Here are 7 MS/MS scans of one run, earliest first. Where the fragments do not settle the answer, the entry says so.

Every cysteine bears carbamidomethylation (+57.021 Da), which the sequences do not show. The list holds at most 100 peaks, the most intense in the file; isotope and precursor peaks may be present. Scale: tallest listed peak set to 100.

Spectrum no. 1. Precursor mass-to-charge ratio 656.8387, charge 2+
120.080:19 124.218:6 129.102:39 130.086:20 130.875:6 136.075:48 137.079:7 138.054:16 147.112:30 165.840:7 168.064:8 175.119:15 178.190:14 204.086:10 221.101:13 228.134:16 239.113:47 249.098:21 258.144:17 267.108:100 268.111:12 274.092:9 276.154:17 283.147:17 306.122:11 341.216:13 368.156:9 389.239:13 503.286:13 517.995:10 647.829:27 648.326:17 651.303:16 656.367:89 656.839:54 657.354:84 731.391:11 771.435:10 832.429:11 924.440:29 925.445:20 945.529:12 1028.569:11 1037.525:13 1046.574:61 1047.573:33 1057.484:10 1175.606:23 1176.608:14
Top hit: HETLTS[Formyl]LNLEK (probable, 85%)
Backbone bonds with an ion: 9 of 10; From protein: Protein FAM162A (FAM162A, Q96A26)
Labelled peaks: 129.102 [y1-H2O]; 130.086 [y1-NH3]; 147.112 [y1]; 228.134 [internal-LN]; 239.113 [a2]; 249.098 [b2-H2O]; 258.144 [y2-H2O]; 267.108 [b2]; 268.111 [b2 isotope]; 276.154 [y2]; 341.216 [internal-LNL]; 368.156 [b3]; 389.239 [y3]; 503.286 [y4]; 647.829 [precursor-H2O++]; 648.326 [precursor-H2O++ isotope]; 656.839 [precursor++]; 731.391 [y6]; 832.429 [y7]; 924.440 [b8]; 925.445 [b8 isotope]; 945.529 [y8]; 1028.569 [y9-H2O]; 1037.525 [b9]; 1046.574 [y9]; 1047.573 [y9 isotope]; 1175.606 [y10]; 1176.608 [y10 isotope]

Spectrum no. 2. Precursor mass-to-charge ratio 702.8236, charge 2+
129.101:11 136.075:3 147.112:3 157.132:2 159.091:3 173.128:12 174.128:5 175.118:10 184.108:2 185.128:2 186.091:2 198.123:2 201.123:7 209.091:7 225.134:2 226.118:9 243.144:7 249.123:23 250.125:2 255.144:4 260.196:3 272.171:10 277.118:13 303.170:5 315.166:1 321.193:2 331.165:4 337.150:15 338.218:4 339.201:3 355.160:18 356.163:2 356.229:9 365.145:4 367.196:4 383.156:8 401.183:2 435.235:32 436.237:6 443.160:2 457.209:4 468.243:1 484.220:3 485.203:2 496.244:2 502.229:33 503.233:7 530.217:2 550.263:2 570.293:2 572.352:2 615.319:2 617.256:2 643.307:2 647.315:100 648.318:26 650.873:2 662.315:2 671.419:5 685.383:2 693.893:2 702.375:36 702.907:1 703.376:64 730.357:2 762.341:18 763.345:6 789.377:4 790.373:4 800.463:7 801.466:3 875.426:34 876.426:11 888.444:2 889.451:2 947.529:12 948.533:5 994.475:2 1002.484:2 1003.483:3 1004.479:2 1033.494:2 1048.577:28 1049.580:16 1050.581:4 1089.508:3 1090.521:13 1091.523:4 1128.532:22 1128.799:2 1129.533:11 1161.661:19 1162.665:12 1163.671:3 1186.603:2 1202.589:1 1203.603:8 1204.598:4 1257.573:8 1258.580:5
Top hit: FED[Dehydrated]GVLDPDYPR (probable, 85%)
Backbone bonds with an ion: 9 of 11; From protein: Vitronectin (VTN, P04004)
Labelled peaks: 136.075 [immonium Y]; 175.118 [y1]; 249.123 [a2]; 250.125 [a2 isotope]; 255.144 [y2-NH3]; 272.171 [y2]; 277.118 [b2]; 367.196 [internal-D[Dehydrated]GVL]; 383.156 [internal-ED[Dehydrated]GV]; 435.235 [y3]; 436.237 [y3 isotope]; 550.263 [y4]; 643.307 [b6]; 647.315 [y5]; 648.318 [y5 isotope]; 762.341 [y6]; 763.345 [y6 isotope]; 875.426 [y7]; 876.426 [y7 isotope]; 1128.532 [y10]; 1129.533 [y10 isotope]; 1257.573 [y11]; 1258.580 [y11 isotope]

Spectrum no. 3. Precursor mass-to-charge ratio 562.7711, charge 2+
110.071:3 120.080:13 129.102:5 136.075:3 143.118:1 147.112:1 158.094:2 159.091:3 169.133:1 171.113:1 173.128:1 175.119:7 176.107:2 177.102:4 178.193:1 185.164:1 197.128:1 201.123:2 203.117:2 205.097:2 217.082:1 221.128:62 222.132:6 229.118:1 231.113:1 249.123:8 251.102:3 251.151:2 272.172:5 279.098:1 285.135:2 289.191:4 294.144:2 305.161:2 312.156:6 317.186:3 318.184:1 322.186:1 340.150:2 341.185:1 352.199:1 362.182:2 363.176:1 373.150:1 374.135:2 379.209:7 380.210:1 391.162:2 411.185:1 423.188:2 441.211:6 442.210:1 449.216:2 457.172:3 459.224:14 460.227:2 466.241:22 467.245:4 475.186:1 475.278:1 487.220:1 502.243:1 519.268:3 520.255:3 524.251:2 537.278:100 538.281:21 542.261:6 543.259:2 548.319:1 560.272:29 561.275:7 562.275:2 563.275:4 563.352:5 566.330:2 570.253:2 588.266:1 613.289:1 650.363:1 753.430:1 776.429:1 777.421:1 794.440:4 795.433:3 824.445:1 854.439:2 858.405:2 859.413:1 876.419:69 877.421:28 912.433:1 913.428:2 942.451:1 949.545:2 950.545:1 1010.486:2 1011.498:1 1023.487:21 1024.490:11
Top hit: TFD[Dehydrated]EIASGFR (favoured, 80%); else TFDE[Dehydrated]IASGFR (outside chance, 10%)
The peaks do not settle the modification site.
From protein: Solute carrier family 2, facilitated glucose transporter member 1 (SLC2A1, P11166)
Labelled peaks, taking the likeliest candidate: 120.080 [immonium F]; 158.094 [y1-NH3]; 175.119 [y1]; 177.102 [internal-GF-CO]; 205.097 [internal-GF]; 221.128 [a2]; 222.132 [a2 isotope]; 231.113 [b2-H2O]; 249.123 [b2]; 305.161 [y2-NH3]; 322.186 [y2]; 340.150 [internal-D[Dehydrated]EI]; 362.182 [y3-NH3]; 374.135 [internal-FD[Dehydrated]E]; 379.209 [y3]; 380.210 [y3 isotope]; 411.185 [internal-D[Dehydrated]EIA]; 449.216 [y4-NH3]; 457.172 [b4-H2O]; 466.241 [y4]; 467.245 [y4 isotope]; 475.186 [b4]; 487.220 [internal-FD[Dehydrated]EI]; 519.268 [y5-H2O]; 520.255 [y5-NH3]; 537.278 [y5]; 538.281 [y5 isotope]; 560.272 [a5]; 561.275 [a5 isotope]; 562.275 [a5 2nd isotope]; 570.253 [b5-H2O]; 588.266 [b5]; 650.363 [y6]; 858.405 [y8-H2O]; 859.413 [y8-H2O isotope]; 876.419 [y8]; 877.421 [y8 isotope]; 1023.487 [y9]; 1024.490 [y9 isotope]

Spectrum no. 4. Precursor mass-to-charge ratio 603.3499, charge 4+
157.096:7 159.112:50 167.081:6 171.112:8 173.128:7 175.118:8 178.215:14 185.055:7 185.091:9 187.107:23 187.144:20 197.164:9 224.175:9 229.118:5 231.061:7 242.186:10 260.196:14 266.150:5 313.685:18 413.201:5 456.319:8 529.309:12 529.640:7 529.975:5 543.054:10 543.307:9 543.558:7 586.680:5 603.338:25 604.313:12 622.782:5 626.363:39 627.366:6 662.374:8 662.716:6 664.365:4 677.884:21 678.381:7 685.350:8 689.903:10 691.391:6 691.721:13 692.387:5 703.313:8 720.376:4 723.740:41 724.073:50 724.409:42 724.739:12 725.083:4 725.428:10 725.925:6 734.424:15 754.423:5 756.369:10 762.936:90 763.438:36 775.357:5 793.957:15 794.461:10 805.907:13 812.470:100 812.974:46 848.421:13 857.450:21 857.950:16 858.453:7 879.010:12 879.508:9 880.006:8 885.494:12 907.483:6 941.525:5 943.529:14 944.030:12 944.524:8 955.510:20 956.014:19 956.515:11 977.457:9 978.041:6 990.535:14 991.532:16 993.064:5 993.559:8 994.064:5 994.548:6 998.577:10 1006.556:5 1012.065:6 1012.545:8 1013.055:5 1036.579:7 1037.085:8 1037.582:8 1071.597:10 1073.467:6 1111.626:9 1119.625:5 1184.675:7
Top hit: unidentified

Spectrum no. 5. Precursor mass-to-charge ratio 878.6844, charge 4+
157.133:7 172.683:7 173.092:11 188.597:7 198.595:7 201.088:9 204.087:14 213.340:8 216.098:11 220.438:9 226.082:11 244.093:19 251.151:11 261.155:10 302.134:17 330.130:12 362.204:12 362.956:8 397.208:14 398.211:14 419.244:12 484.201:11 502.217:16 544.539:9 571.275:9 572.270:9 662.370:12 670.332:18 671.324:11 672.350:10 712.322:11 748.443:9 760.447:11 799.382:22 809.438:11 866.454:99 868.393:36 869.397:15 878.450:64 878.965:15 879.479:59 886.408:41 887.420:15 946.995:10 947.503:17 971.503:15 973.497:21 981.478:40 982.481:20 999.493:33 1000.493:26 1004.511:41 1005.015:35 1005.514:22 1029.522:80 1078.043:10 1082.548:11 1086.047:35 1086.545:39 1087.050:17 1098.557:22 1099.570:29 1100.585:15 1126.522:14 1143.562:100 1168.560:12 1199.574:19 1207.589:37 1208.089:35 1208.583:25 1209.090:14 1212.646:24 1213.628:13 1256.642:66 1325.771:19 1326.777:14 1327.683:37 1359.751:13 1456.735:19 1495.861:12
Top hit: FAHTNVESLVNEYDD[Dehydrated]NGEGIILFRPSHLTNK (outside chance, 30%); else FAHTNVESLVNEYD[Dehydrated]DNGEGIILFRPSHLTNK (outside chance, 5%)
The peaks do not settle the modification site.
Labelled peaks, taking the likeliest candidate: 173.092 [y3-NH3++]; 226.082 [internal-GEG-H2O]; 244.093 [internal-GEG]; 261.155 [y2]; 362.204 [y3]; 670.332 [b6]; 671.324 [b12++]; 748.443 [y13++]; 799.382 [b7]; 868.393 [b8-H2O]; 869.397 [b8-H2O isotope]; 886.408 [b8]; 946.995 [y17++]; 947.503 [y17++ isotope]; 981.478 [b9-H2O]; 982.481 [b9-H2O isotope]; 999.493 [b9]; 1000.493 [b9 isotope]; 1004.511 [y18++]; 1005.015 [y18++ isotope]; 1005.514 [y18++ 2nd isotope]; 1086.047 [y19++]; 1086.545 [y19++ isotope]; 1087.050 [y19++ 2nd isotope]; 1098.557 [b10]; 1207.589 [y21++]; 1208.089 [y21++ isotope]; 1208.583 [y21++ 2nd isotope]; 1209.090 [y21++ 3rd isotope]; 1325.771 [y11]; 1326.777 [y11 isotope]; 1495.861 [y13]

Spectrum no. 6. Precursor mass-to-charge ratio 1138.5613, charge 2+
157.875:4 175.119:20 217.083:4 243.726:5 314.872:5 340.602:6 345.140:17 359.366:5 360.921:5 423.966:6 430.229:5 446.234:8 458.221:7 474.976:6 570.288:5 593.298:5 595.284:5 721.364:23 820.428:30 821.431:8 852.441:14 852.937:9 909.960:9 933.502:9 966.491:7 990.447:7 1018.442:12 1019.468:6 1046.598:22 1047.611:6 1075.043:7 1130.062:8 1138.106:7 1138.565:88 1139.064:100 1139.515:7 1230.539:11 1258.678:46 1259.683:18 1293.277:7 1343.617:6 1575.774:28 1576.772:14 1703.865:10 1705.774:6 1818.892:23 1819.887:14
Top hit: GATDIDKN[Ammonia-loss]GYPDLIVGAFGVDR (favoured, 70%)
Labelled peaks: 175.119 [y1]; 345.140 [b4]; 430.229 [a5]; 446.234 [y4]; 458.221 [b5]; 593.298 [y5]; 721.364 [y7]; 820.428 [y8]; 821.431 [y8 isotope]; 852.441 [y16++]; 852.937 [y16++ isotope]; 909.960 [y17++]; 933.502 [y9]; 966.491 [y18++]; 990.447 [a10]; 1018.442 [b10]; 1046.598 [y10]; 1047.611 [y10 isotope]; 1130.062 [precursor-NH3++]; 1138.565 [precursor++]; 1139.064 [precursor++ isotope]; 1230.539 [b12]; 1258.678 [y12]; 1259.683 [y12 isotope]; 1343.617 [b13]; 1575.774 [y15]; 1576.772 [y15 isotope]; 1703.865 [y16]; 1818.892 [y17]; 1819.887 [y17 isotope]

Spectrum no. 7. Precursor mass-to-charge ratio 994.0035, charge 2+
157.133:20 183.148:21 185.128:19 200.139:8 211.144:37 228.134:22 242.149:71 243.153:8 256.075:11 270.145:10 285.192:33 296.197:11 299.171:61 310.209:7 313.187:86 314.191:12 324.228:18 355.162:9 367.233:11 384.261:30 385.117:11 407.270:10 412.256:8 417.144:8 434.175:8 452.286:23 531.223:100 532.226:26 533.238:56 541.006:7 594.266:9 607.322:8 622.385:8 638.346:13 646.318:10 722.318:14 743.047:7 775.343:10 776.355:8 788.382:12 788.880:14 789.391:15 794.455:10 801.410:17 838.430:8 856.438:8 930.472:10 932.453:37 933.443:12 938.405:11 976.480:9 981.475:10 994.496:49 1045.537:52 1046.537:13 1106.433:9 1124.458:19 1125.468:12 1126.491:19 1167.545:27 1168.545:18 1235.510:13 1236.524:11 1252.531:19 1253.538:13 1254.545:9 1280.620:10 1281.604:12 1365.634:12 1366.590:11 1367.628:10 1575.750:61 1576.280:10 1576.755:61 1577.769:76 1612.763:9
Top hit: AIGAVPLIQGE[Dehydrated]YM[Oxidation]IPCEK (favoured, 70%)
Labelled peaks: 157.133 [a2]; 185.128 [b2]; 228.134 [internal-GAV]; 242.149 [b3]; 243.153 [b3 isotope]; 285.192 [a4]; 299.171 [internal-IQG]; 310.209 [internal-VPL]; 313.187 [b4]; 314.191 [b4 isotope]; 324.228 [internal-PLI]; 384.261 [a5]; 412.256 [b5]; 452.286 [internal-PLIQ]; 533.238 [y4]; 622.385 [b7]; 646.318 [y5]; 775.343 [y6-H2O]; 788.382 [y13++]; 788.880 [y13++ isotope]; 938.405 [y7-H2O]; 1124.458 [y9]; 1125.468 [y9 isotope]; 1235.510 [y10-NH3]; 1236.524 [y10-NH3 isotope]; 1252.531 [y10]; 1253.538 [y10 isotope]; 1254.545 [y10 2nd isotope]; 1365.634 [y11]; 1575.750 [y13]; 1576.755 [y13 isotope]; 1577.769 [y13 2nd isotope]

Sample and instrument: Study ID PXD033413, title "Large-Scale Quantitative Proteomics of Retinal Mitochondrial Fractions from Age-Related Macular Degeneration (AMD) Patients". The sample derives from Homo sapiens. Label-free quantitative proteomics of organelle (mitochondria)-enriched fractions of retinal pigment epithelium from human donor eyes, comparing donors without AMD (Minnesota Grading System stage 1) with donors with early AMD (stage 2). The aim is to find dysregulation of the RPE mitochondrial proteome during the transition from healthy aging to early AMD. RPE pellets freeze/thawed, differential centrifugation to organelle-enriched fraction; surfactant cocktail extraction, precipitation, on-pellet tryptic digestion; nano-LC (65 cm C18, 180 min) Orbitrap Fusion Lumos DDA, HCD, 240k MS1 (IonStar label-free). Experimental condition: material: retinal pigment epithelium, organelle-enriched fraction; clinical group: no AMD (Minnesota Grading System stage 1). Protease for the digest: trypsin. Tandem mass spectra were obtained on Orbitrap Fusion Lumos.